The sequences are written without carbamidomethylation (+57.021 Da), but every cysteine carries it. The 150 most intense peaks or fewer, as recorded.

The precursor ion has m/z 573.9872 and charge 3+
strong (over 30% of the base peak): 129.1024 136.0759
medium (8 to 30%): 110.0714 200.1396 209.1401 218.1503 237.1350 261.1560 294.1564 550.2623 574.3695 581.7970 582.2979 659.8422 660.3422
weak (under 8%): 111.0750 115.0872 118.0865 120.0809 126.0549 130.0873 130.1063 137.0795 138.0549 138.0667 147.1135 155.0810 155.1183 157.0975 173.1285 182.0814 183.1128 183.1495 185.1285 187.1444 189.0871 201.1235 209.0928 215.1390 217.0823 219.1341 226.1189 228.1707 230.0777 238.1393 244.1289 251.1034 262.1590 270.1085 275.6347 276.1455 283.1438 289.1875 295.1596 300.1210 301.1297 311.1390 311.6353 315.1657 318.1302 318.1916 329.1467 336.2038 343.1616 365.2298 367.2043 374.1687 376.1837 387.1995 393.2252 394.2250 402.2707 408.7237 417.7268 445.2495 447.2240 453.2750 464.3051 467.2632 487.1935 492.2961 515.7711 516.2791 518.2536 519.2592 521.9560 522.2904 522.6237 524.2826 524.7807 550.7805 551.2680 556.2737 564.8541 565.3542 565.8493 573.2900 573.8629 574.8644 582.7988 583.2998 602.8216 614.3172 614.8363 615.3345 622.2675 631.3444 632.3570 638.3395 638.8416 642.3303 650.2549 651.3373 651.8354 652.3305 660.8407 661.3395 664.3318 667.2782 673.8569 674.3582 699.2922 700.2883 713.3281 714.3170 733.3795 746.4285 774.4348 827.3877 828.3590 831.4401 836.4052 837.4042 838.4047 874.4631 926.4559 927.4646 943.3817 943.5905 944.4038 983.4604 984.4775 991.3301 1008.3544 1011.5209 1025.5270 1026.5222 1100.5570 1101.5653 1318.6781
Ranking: {"GVHVVKPGDTVNDIAKA": "99%"}
Error: +4.8 ppm; Share of listed intensity explained: 41%; Bond coverage: 10 of 16; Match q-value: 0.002; Protein: Immunoglobulin G-binding protein A (spa, P38507); Organism: Staphylococcus aureus; Order not shown by the fragments: G1-V2, P7-D9, T10-V11, N12-D13, K16-A17
Fragment annotation:
ion	m/z
a2	129.1024
imm H	110.0714
b3	294.1564
b13 2+	659.8422
b13 2+ isotope	660.3422
y2	218.1503
y2-H2O	200.1396
b4	393.2252
a2 isotope	130.1063
y2-NH3	201.1235
y6	631.3444
b3-H2O	276.1455
y11	1100.5570
y15 3+ isotope	522.2904
y15 3+	521.9560
internal VHV	336.2038
b5	492.2961
y3	289.1875
b13 2+ 2nd isotope	660.8407
y11 isotope	1101.5653
internal PGD	270.1085
y11 2+	550.7805
internal NDI	343.1616
b3 isotope	295.1596
y4	402.2707
b2	157.0975
y12 2+ isotope	615.3345
y12 2+	614.8363
imm H isotope	111.0750
b13 2+ 3rd isotope	661.3395
y6-NH3	614.3172
b4 isotope	394.2250
internal VND	329.1467
b13	1318.6781
b9 2+	445.2495
a4	365.2298
internal TVN	315.1657
y15 3+ 2nd isotope	522.6237

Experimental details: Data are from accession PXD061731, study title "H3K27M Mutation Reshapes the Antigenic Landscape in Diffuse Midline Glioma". The sample is from Homo sapiens. Experimental condition: strain: BT245; material: cells; genotype: H3K27M knockout (mutant H3F3A allele disrupted); health: diffuse midline glioma, H3K27-altered; treatment: untreated; medium: tumour stem medium; extract: HLA class I immunoprecipitation (W6/32). The experiment did not involve protease digestion of the sample. Instrument and fragmentation method: Orbitrap Exploris 480, HCD.